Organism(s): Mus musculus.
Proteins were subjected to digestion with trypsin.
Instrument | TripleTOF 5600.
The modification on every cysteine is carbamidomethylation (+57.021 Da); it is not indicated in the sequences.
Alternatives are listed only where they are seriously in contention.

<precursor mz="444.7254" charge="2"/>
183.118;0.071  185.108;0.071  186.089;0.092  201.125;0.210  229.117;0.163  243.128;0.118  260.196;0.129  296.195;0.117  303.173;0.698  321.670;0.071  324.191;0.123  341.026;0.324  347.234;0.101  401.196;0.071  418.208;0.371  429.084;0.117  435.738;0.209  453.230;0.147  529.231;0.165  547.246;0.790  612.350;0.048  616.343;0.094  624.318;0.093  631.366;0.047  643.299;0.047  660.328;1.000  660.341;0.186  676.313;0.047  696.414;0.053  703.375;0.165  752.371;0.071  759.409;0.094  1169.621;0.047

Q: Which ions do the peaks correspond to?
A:
- 303.173: y2
- 418.208: y3
- 547.246: y4
- 660.328: y5
- 759.409: y6
- 229.117: b2
- 529.231: y4-H2O
- 643.299: y5-NH3
- 324.191: b3-H2O
- 453.230: b4-H2O
- 201.125: a2

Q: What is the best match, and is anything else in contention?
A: EVIEDQR (prob. 99%)

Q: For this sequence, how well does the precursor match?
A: Since the calculated m/z is 444.7247, the error works out to +1.6 ppm.